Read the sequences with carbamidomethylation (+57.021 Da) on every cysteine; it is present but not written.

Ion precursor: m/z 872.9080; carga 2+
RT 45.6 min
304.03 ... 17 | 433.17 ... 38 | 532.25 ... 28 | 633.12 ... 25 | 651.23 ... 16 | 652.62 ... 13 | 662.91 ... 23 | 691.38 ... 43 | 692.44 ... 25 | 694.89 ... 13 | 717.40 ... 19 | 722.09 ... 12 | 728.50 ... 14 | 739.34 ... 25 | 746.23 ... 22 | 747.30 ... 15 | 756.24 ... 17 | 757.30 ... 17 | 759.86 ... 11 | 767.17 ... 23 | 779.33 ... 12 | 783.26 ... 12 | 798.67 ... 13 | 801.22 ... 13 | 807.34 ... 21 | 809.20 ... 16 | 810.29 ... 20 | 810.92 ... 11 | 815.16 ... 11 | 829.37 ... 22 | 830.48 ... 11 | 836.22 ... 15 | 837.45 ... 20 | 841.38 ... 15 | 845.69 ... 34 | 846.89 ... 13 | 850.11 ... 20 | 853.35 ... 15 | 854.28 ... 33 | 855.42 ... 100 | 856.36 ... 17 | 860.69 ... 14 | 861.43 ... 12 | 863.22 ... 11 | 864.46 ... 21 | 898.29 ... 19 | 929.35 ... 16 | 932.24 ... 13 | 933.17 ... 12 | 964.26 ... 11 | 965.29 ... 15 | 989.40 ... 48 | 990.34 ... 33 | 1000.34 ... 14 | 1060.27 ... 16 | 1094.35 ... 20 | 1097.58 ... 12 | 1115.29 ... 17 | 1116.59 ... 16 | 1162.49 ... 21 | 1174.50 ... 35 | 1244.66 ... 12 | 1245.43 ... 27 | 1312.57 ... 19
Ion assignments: 651.23 = y5, 929.35 = y7 +YD, 1244.66 = y10 +ESV, 691.38 = y11 2+ +H, 717.40 = b6, 1094.35 = b9 +VYD
Peptide: TYVHESVYDEFVEK (good)
Molecular formula: C80H113N17O27 | Error: +1.3 ppm | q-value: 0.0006 | Observed mass: 1743.801 Da | Order taken from the database: T1-V3, E5-S6, Y8-D9, E10-K14

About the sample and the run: Untargeted LC-MS runs of samples labelled Opuntia (prickly pear cactus), in two groups coded E and EndoR that were acquired on different occasions. Digestion enzyme: trypsin. Fragmentation used: CID. Fragment tolerance: 0.5 m/z.